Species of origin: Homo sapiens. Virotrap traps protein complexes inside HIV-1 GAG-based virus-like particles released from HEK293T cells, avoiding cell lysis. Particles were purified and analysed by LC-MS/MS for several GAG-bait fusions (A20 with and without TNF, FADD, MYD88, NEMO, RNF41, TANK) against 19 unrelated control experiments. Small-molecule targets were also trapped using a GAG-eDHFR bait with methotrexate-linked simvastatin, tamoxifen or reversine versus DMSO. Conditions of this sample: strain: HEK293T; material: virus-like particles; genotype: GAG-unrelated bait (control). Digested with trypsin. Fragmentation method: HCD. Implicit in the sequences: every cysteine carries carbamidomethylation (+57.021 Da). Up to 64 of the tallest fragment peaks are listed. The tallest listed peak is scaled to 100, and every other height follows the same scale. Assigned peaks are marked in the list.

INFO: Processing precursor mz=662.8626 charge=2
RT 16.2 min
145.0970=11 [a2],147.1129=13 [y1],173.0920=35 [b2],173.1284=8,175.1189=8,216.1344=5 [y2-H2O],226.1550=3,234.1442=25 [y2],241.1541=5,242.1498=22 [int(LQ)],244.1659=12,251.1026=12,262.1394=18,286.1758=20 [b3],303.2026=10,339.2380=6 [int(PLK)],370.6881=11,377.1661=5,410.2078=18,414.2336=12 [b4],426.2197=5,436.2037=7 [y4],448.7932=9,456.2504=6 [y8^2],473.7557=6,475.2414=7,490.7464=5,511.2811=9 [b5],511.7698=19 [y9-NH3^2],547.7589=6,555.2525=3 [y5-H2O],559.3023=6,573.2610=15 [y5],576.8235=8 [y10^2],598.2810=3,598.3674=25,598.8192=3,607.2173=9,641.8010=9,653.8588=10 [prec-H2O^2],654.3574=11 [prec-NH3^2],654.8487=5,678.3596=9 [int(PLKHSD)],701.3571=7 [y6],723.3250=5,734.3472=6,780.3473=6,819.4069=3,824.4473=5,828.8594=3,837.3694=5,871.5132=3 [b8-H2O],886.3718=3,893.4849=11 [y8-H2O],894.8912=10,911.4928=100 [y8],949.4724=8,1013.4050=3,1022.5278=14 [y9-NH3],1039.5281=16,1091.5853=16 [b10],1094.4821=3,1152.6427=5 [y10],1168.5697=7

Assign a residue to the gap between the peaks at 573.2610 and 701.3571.
The residue matching the gap of 128.0961 is lysine (K), residue mass 128.0950.

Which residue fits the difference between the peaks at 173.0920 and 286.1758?
It works out to 113.0838, which fits leucine or isoleucine (L/I) (residue mass 113.0841).

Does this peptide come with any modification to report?
No, none to report.

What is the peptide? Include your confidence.
- TALQPLKHSDSK (very high, 99%)

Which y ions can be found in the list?
y1, y2, y4, y5, y6, y8 and y10.